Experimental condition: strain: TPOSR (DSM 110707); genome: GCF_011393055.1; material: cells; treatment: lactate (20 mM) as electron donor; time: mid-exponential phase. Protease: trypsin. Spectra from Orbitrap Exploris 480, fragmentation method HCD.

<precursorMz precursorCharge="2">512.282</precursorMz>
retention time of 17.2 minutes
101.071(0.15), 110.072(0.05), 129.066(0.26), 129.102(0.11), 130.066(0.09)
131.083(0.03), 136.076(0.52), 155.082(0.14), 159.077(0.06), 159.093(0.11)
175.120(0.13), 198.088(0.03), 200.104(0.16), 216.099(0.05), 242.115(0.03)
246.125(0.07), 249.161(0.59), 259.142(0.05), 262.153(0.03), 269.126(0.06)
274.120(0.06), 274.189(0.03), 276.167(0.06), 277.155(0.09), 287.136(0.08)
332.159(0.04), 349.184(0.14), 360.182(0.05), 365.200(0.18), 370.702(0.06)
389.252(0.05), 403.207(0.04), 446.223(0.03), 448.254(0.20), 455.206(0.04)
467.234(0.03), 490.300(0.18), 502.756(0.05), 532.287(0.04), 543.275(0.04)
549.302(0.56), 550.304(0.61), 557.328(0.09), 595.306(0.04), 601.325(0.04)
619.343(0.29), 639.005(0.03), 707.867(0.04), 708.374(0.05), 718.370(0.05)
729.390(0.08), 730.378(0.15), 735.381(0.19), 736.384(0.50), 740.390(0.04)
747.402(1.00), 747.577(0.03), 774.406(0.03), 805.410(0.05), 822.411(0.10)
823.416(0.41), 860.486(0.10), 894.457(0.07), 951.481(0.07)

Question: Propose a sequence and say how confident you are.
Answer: YIQETLTR (confidence 99%)

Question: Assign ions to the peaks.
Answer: y6 = 747.402 | a2 = 249.161 | imm Y = 136.076 | y5 = 619.343 | y4 = 490.300 | y6-H2O++ = 365.200 | imm Q = 101.071 | b6-H2O = 730.378 | y1 = 175.120 | y7 = 860.486 | b2 = 277.155 | y6-H2O = 729.390 | y2 = 276.167 | y3 = 389.252 | b2-H2O = 259.142

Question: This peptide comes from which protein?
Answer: DNA-directed RNA polymerase subunit beta (rpoB, A0A1M6LZP6, Desulfofundulus thermosubterraneus), residues 213 to 220.

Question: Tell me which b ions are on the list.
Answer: b2.

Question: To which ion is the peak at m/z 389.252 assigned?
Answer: It is y3 at m/z 389.252: the last 3 residues (LTR), charge 1+.

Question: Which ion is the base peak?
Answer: That peak, m/z 747.402, is y6: the last 6 residues (QETLTR), charge 1+.